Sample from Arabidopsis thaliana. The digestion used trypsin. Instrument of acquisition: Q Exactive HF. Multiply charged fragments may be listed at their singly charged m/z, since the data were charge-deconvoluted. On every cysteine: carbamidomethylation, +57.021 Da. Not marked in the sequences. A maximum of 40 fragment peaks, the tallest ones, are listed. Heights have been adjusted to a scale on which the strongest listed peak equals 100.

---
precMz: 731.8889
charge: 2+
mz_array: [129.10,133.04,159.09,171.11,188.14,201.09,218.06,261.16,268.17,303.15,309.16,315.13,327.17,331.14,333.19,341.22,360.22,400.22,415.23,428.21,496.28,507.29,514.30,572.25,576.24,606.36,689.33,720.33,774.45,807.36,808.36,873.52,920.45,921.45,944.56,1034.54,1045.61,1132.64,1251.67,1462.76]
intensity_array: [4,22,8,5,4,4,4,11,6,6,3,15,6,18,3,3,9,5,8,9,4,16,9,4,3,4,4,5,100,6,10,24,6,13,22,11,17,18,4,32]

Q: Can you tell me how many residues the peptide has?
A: Residue count: 15.

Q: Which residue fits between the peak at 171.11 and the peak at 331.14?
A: Taking the difference yields 160.03, in agreement with cysteine (C) with carbamidomethylation, residue mass 160.03.

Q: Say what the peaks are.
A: 261.16 y3, 360.22 y4, 507.29 y5, 606.36 y6, 774.45 y8, 873.52 y9, 944.56 y10, 1045.61 y11, 1132.64 y12, 171.11 b2, 331.14 b3, 689.33 b7, 129.10 y1-H2O, 514.30 y11-H2O^2+, 572.25 b6-H2O, 303.15 a3, 218.06 GC internal, 268.17 AVP internal, 415.23 PAVF internal, 133.04 imm C(cam)

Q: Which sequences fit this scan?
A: LGCSTAVPAVFVGGK, probability 99%